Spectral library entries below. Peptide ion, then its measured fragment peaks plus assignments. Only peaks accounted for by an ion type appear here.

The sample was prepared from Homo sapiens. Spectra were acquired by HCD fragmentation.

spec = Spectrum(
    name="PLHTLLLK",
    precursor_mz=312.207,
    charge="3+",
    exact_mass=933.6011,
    mz=[110.072, 129.103, 130.087, 147.113, 174.606, 183.150, 187.144, 199.181, 215.139, 216.124, 223.155, 225.129, 227.176, 239.115, 242.187, 251.151, 260.197, 272.666, 281.671, 306.205, 328.223, 338.214, 348.204, 352.199, 353.735, 362.740, 373.281, 394.756, 410.277, 419.281, 431.242, 449.252, 486.365, 544.327, 562.336, 587.416, 647.427, 657.410, 675.415],
    intensity=[34, 38, 36, 51, 11, 4, 21, 17, 8, 6, 6, 11, 10, 4, 5, 17, 32, 8, 7, 100, 4, 5, 27, 4, 13, 15, 49, 4, 30, 24, 13, 19, 19, 17, 17, 14, 5, 23, 12],
    assignment=["H immonium", "y1-H2O", "y1-NH3", "y1", "b3^2+", "a2", "y3^2+", "int(LL-CO)", "int(TL)", "b4-H2O^2+", "int(LH-CO)", "b4^2+", "int(LL)", "int(HT)", "y2-H2O", "int(LH)", "y2", "b5-H2O^2+", "b5^2+", "parent-H2O^3+", "int(TLL)", "b6^2+", "b3", "int(LHT)", "y6-H2O^2+", "y6^2+", "y3", "b7^2+", "y7-H2O^2+", "y7^2+", "b4-H2O", "b4", "y4", "b5-H2O", "b5", "y5", "a6", "b6-H2O", "b6"]
)
Certainty: firm, 99%

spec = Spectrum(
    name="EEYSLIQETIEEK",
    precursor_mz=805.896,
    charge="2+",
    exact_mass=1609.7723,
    mz=[102.055, 129.102, 130.086, 136.076, 147.113, 173.128, 201.123, 223.108, 231.097, 233.092, 241.082, 242.150, 243.134, 251.102, 258.108, 258.145, 259.092, 276.155, 326.171, 341.145, 344.182, 359.156, 371.192, 387.187, 404.145, 405.198, 422.156, 472.240, 473.224, 491.177, 509.188, 518.282, 604.261, 619.330, 730.367, 748.373, 858.421, 859.405, 876.432, 989.514, 1102.598, 1189.631, 1352.690],
    intensity=[10, 19, 6, 100, 17, 8, 8, 18, 51, 29, 36, 12, 8, 12, 8, 13, 79, 19, 7, 11, 6, 11, 7, 27, 14, 21, 9, 13, 6, 27, 7, 17, 8, 31, 6, 27, 14, 29, 44, 54, 20, 25, 7],
    assignment=["a1", "y1-H2O", "y1-NH3", "Y immonium", "y1", "int(SL-CO)", "int(SL)", "int(YS-CO)", "a2", "int(YS-H2O)", "b2-H2O", "int(IQ)", "int(IE)", "int(YS)", "int(QE)", "y2-H2O", "b2", "y2", "int(ETI-H2O)", "int(QET-H2O)", "int(ETI)", "int(QET)", "int(IQE)", "y3-H2O", "b3-H2O", "y3", "b3", "int(IQET)", "int(ETIE)", "b4-H2O", "b4", "y4", "b5-H2O", "y5", "y6-H2O", "y6", "y7-H2O", "y7-NH3", "y7", "y8", "y9", "y10", "y11"]
)
Certainty: firm, 99%

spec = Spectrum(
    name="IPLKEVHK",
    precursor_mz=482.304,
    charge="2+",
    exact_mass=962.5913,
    mz=[110.072, 129.102, 130.086, 147.113, 183.149, 211.144, 237.135, 242.186, 266.161, 284.172, 311.689, 320.694, 324.229, 339.202, 348.166, 357.213, 365.229, 366.178, 368.229, 377.234, 383.240, 416.756, 425.761, 452.325, 468.282, 470.296, 473.298, 494.272, 512.283, 563.360, 567.349, 581.367, 622.367, 640.378, 680.434, 704.409, 735.451, 753.461, 789.500, 817.494, 832.503, 850.514],
    intensity=[8, 21, 8, 13, 36, 21, 6, 2, 11, 14, 1, 1, 2, 1, 2, 1, 3, 5, 1, 4, 9, 29, 100, 1, 7, 2, 8, 14, 13, 2, 7, 2, 11, 32, 3, 14, 7, 30, 2, 6, 4, 27],
    assignment=["H immonium", "y1-H2O", "y1-NH3", "y1", "a2", "b2", "int(VH)", "int(LK)", "y2-H2O", "y2", "y5-H2O^2+", "y5^2+", "b3", "int(KEV-H2O)", "int(EVH-H2O)", "int(KEV)", "y3-H2O", "int(EVH)", "y6-H2O^2+", "y6^2+", "y3", "y7-H2O^2+", "y7^2+", "b4", "int(PLKE)", "int(LKEV)", "parent-H2O^2+", "y4-H2O", "y4", "b5-H2O", "int(PLKEV)", "b5", "y5-H2O", "y5", "b6", "int(PLKEVH)", "y6-H2O", "y6", "a7", "b7", "y7-H2O", "y7"]
)
Certainty: firm, 99%